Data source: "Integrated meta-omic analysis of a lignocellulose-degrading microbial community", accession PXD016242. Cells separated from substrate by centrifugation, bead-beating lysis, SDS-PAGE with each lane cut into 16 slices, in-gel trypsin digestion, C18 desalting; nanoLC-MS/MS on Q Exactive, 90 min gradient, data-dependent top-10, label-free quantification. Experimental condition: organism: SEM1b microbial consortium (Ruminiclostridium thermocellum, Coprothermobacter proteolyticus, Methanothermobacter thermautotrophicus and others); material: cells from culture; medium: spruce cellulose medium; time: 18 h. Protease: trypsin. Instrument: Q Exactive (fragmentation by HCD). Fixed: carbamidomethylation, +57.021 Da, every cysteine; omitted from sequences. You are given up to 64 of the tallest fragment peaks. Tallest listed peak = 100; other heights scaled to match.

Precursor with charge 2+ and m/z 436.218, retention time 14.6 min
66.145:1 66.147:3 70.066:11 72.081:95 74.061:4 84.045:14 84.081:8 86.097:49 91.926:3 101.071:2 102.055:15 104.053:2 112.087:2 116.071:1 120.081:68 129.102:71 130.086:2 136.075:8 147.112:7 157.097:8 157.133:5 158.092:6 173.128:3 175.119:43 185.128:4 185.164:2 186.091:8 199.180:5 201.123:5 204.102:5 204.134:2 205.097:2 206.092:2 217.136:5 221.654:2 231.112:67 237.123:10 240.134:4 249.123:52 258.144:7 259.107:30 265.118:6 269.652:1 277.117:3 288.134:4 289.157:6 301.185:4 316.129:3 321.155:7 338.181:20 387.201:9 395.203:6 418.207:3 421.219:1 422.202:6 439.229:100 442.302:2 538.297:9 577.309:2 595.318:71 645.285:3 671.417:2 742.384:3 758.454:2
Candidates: {"EFGVTYR": 0.99}
Monoisotopic mass: 870.4236 Da
Explained intensity: 75%
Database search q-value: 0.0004
Protein match: Aluminum resistance family protein (Cthe_0794, A3DDK0)
Location: 145-151
Species: Acetivibrio thermocellus
Peak annotations:
- 72.081: immonium V
- 74.061: immonium T
- 84.045: immonium E-H2O
- 102.055: a1
- 112.087: immonium R-NH3
- 120.081: immonium F
- 129.102: int(GV-CO)
- 136.075: immonium Y
- 157.097: int(GV)
- 158.092: y1-NH3
- 173.128: int(VT-CO)
- 175.119: y1
- 201.123: int(VT)
- 205.097: int(FG)
- 237.123: int(TY-CO)
- 240.134: int(GVT-H2O)
- 249.123: a2
- 258.144: int(GVT)
- 259.107: b2-H2O
- 265.118: int(TY)
- 269.652: y4^2+
- 277.117: b2
- 289.157: y5-H2O^2+
- 316.129: b3-H2O
- 321.155: y2-NH3
- 338.181: y2
- 421.219: y3-H2O
- 422.202: y3-NH3
- 439.229: y3
- 538.297: y4
- 577.309: y5-H2O
- 595.318: y5
- 742.384: y6